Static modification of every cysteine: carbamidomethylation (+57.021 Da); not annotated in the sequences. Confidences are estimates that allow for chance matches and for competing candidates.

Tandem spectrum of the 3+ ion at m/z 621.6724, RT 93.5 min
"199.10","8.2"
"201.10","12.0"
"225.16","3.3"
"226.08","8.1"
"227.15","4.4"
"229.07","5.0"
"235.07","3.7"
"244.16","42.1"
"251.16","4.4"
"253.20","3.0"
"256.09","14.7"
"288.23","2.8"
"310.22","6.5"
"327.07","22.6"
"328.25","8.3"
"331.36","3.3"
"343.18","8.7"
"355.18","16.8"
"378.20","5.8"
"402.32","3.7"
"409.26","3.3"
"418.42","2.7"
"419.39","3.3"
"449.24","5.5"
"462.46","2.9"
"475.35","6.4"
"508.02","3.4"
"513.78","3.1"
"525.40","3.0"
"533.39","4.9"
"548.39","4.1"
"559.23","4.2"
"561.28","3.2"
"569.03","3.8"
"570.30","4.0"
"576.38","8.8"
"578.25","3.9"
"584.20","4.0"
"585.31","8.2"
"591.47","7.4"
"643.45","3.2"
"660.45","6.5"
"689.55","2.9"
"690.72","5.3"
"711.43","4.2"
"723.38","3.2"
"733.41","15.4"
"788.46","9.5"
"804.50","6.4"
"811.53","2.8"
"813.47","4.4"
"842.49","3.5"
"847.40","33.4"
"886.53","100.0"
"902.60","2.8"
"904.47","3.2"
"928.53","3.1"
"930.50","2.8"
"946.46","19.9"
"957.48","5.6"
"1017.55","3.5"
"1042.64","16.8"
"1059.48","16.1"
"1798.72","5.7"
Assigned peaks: 418.42 = y4, 533.39 = y5, 733.41 = y7, 847.40 = y8, 946.46 = y9, 1059.48 = y10, 229.07 = b2, 591.47 = b5, 804.50 = b7, 723.38 = b13^2, 343.18 = y3-18, 928.53 = y9-18, 1042.64 = y10-17, 201.10 = a2
Suggested sequence: DIKPHNVLVNEADGTLK (99%)
PTMs: none
Chemical formula: C81H135N23O27
Precursor mass error: +3.0 ppm
Bonds covered: 8 of 16
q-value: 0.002
Residues the ladder does not order: D1-I2, K3-H5, N6-V7, E11-A12, G14-K17

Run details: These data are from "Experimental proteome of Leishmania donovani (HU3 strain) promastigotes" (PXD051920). The sample analysed here came from Leishmania donovani. Peptides were generated by digestion with trypsin. Data were collected on LTQ Orbitrap Velos. Fragment m/z values are accurate only to about 0.5.